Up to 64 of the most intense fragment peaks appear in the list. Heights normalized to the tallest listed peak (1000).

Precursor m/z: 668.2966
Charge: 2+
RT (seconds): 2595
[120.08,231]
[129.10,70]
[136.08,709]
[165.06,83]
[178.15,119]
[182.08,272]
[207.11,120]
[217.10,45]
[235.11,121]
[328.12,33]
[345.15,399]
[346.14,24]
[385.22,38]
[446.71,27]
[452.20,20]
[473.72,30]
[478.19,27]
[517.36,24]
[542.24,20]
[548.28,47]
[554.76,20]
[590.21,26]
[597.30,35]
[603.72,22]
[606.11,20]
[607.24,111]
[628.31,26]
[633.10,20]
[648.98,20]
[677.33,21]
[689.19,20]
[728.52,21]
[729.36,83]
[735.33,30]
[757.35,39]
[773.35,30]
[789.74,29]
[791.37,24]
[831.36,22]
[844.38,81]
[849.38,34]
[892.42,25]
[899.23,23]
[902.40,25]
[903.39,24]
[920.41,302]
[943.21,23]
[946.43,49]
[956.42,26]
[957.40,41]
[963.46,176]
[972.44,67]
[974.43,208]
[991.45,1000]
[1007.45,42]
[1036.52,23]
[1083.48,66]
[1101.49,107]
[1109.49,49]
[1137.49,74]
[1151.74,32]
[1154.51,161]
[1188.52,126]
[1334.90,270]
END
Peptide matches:
1) FSENEKNAAYY 0.99
PTMs: none
Chemical formula: C60H82N14O21
Calculated mass: 1334.5779 Da
Error: +0.6 ppm
Share of listed intensity explained: 77%
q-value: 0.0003
Protein match: Lysine-specific demethylase 9 (RSBN1, Q5VWQ0)
Observed mass: 1334.579 Da
Assigned peaks: 120.08: imm F; 136.08: imm Y; 182.08: y1; 207.11: a2; 217.10: b2-H2O; 235.11: b2; 345.15: y2; 346.14: b3-H2O; 385.22: int KNAA; 452.20: b8-NH3²⁺; 478.19: b4; 542.24: y9-H2O²⁺; 590.21: b5-NH3; 607.24: b5; 729.36: y6; 735.33: b6; 831.36: b7-H2O; 849.38: b7; 892.42: a8; 902.40: b8-H2O; 903.39: b8-NH3; 920.41: b8; 963.46: a9; 972.44: y8; 974.43: b9-NH3; 991.45: b9; 1083.48: y9-H2O; 1101.49: y9; 1137.49: b10-NH3; 1154.51: b10; 1188.52: y10

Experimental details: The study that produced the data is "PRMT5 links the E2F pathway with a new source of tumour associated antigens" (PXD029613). Sample origin: Homo sapiens. Experimental condition: strain: HCT116; material: colon cancer cells. Enzyme field: none; sample not digested. MS/MS acquired on Orbitrap Fusion Lumos.